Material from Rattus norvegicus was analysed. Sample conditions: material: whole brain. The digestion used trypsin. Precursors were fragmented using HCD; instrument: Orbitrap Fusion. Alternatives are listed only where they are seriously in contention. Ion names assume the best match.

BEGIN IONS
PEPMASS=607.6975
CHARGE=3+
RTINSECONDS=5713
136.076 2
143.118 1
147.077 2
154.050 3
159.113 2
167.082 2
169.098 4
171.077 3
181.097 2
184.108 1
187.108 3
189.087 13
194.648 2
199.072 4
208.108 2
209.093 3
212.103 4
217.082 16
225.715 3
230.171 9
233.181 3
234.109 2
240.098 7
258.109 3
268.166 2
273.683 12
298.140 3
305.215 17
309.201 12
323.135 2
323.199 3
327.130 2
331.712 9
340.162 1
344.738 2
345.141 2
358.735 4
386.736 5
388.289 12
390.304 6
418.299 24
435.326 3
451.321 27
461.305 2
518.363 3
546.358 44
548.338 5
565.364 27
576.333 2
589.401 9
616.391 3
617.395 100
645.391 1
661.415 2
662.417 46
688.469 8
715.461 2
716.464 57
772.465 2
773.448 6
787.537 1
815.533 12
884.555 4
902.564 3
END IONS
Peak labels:
451.321  y1 +K[+304.2071]
565.364  y2 +N
662.417  y3 +P
331.712  y3++
418.299  b1 +[+304.2071]-L
546.358  b2 +Q
617.395  b3 +A
716.464  b4 +V
815.533  b5 +V
902.564  b6 +S
548.338  y2-NH3
645.391  y3-NH3
323.199  y3-NH3++
772.465  y4-H2O
773.448  y4-NH3
884.555  b6-H2O
390.304  a1
518.363  a2
589.401  a3
688.469  a4
787.537  a5
159.113  internal VS-CO
169.098  internal VS-H2O
184.108  internal PN-CO
187.108  internal VS
189.087  internal SE-CO
199.072  internal SE-H2O
212.103  internal PN
217.082  internal SE
240.098  internal EQ-H2O
258.109  internal EQ
327.130  internal SEQ-H2O
340.162  internal QPN
345.141  internal SEQ
305.215  intact tag
Peptide call: [+304.2071]-LQAVVSEQPNK[+304.2071]
Confidence in the match: near certain
Mods: a TMTpro tag on the N-terminus and a TMTpro tag on K11 | Chemical formula: C68[13C]14H139N17[15N]4O24 | Monoisotopic mass: 1820.0653 Da | Mass error: +2.9 ppm | Share of listed intensity explained: 82% | Neutral mass: 1820.071 Da | Order not fixed by the main ion series: E7-Q8